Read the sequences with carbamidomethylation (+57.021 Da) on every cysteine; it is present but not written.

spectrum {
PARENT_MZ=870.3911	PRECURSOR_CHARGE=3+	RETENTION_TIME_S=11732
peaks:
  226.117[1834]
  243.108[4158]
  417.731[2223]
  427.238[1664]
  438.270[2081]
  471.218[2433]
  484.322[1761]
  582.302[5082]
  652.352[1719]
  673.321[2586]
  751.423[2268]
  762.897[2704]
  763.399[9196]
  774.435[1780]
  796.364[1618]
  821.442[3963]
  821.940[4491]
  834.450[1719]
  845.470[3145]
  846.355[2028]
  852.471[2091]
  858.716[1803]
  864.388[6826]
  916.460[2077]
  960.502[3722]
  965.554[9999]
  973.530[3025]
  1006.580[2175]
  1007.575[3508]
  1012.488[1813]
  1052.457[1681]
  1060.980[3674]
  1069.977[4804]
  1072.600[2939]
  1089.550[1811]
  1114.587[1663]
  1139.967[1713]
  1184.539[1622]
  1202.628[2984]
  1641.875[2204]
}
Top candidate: NQIDPGDGEDRDLFELPAEELAK plus a calcium ion in place of two protons (+37.947 Da), site not determined
Confidence: 40%
Could also be: anything else [60%]
Peak assignments: 864.388: parent-H2O+++, 1069.977: y19++, 243.108: b2, 1060.980: y19-H2O++, 471.218: b4, 916.460: y16++, 1139.967: b20++, 427.238: y8-NH3++

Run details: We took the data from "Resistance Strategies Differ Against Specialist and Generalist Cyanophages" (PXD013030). Sample details: organism: Synechococcus; treatment: cyanophage infection. Peptides were produced with trypsin as the protease. Setup: Q Exactive, HCD.